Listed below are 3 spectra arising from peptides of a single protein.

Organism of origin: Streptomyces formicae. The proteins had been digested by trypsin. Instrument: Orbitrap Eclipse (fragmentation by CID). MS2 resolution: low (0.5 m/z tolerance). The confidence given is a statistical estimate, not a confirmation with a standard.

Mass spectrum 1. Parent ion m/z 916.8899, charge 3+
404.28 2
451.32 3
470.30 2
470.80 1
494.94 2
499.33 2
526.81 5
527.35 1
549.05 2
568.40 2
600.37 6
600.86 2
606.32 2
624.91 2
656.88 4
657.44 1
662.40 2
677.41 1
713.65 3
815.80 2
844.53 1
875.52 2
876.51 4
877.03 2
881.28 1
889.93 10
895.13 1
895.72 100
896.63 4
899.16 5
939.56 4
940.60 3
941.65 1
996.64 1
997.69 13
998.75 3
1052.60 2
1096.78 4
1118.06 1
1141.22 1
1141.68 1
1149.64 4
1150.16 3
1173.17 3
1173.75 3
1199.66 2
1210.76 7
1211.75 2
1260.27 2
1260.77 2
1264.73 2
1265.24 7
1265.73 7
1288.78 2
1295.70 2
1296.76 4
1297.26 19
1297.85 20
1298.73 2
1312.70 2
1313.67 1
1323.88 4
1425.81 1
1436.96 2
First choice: (+304.21)-VTTAM(+15.99)DLFLLLNVGGK(+304.21)K(+304.21)
How sure: 99%
Peak assignments:
m/z 451.32: y1
m/z 997.69: y4
m/z 499.33: y4^2+
m/z 1096.78: y5
m/z 549.05: y5^2+
m/z 1210.76: y6
m/z 1323.88: y7
m/z 1436.96: y8
m/z 1173.17: y16^2+
m/z 404.28: b1
m/z 939.56: b6
m/z 1199.66: b8
m/z 600.37: b8^2+
m/z 1312.70: b9
m/z 656.88: b9^2+
m/z 1425.81: b10
m/z 713.65: b10^2+
m/z 876.51: b13^2+
m/z 1149.64: b16^2+
m/z 895.72: b14-H2O^2+
m/z 998.75: y4 isotope
m/z 1211.75: y6 isotope
m/z 1313.67: b9 isotope

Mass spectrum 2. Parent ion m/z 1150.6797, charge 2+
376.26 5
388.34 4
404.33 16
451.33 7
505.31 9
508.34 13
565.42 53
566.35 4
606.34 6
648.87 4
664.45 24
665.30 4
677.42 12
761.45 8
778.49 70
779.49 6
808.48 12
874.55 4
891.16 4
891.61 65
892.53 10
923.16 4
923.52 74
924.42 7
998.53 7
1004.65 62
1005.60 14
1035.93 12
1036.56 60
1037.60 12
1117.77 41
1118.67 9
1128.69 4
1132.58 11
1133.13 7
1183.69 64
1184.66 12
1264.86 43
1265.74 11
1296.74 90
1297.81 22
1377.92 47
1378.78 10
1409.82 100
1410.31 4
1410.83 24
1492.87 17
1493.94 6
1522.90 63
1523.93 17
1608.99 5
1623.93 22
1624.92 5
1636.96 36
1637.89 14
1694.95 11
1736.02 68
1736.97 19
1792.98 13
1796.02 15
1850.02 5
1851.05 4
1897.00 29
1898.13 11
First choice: (+304.21)-VTTAMDLFLLLNVGGK(+304.21)
How sure: 99%
Peak assignments:
m/z 451.33: y1
m/z 508.34: y2
m/z 565.42: y3
m/z 664.45: y4
m/z 778.49: y5
m/z 891.61: y6
m/z 1004.65: y7
m/z 1117.77: y8
m/z 1264.86: y9
m/z 1377.92: y10
m/z 1492.87: y11
m/z 1623.93: y12
m/z 1694.95: y13
m/z 1796.02: y14
m/z 1897.00: y15
m/z 404.33: b1
m/z 505.31: b2
m/z 606.34: b3
m/z 677.42: b4
m/z 808.48: b5
m/z 923.52: b6
m/z 1036.56: b7
m/z 1183.69: b8
m/z 1296.74: b9
m/z 1409.82: b10
m/z 1522.90: b11
m/z 1636.96: b12
m/z 1736.02: b13
m/z 1792.98: b14
m/z 1850.02: b15
m/z 761.45: y5-NH3
m/z 874.55: y6-NH3
m/z 376.26: a1
m/z 1608.99: a12
m/z 566.35: y3 isotope
m/z 665.30: y4 isotope
m/z 779.49: y5 isotope
m/z 892.53: y6 isotope
m/z 924.42: b6 isotope
m/z 1005.60: y7 isotope
m/z 1037.60: b7 isotope
m/z 1118.67: y8 isotope
m/z 1184.66: b8 isotope
m/z 1265.74: y9 isotope
m/z 1297.81: b9 isotope
m/z 1378.78: y10 isotope
m/z 1493.94: y11 isotope
m/z 1523.93: b11 isotope
m/z 1624.92: y12 isotope
m/z 1637.89: b12 isotope
m/z 1736.97: b13 isotope
m/z 1851.05: b15 isotope
m/z 1898.13: y15 isotope

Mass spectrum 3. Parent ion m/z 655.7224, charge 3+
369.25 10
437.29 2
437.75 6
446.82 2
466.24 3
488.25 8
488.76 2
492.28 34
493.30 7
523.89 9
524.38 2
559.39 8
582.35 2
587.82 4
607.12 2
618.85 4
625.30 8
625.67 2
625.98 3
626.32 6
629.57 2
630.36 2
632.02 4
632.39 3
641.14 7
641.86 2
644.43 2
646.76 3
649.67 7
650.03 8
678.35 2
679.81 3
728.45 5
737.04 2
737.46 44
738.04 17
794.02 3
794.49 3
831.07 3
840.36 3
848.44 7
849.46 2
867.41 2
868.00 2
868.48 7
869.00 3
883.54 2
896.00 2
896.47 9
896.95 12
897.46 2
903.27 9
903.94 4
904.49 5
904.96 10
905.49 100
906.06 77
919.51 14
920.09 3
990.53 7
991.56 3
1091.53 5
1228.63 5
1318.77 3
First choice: (+304.21)-K(+304.21)HTAAGLADLFGR
How sure: 99%
Peak assignments:
m/z 492.28: y4
m/z 678.35: y6
m/z 848.44: y8
m/z 919.51: y9
m/z 990.53: y10
m/z 1091.53: y11
m/z 1228.63: y12
m/z 369.25: b1^2+
m/z 437.75: b2^2+
m/z 488.25: b3^2+
m/z 523.89: b4^2+
m/z 559.39: b5^2+
m/z 587.82: b6^2+
m/z 644.43: b7^2+
m/z 794.02: b10^2+
m/z 896.47: b12^2+
m/z 737.46: b9^2+ or b1
m/z 493.30: y4 isotope
m/z 849.46: y8 isotope
m/z 991.56: y10 isotope

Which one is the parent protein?
O-methyltransferase (KY5_6672c, A0A291QIR9).

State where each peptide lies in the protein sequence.
VTTAMDLFLLLNVGGK (291-306), VTTAMDLFLLLNVGGKK (291-307), KHTAAGLADLFGR (307-319).

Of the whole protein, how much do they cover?
Coverage by residue: 29 of 342 (8%).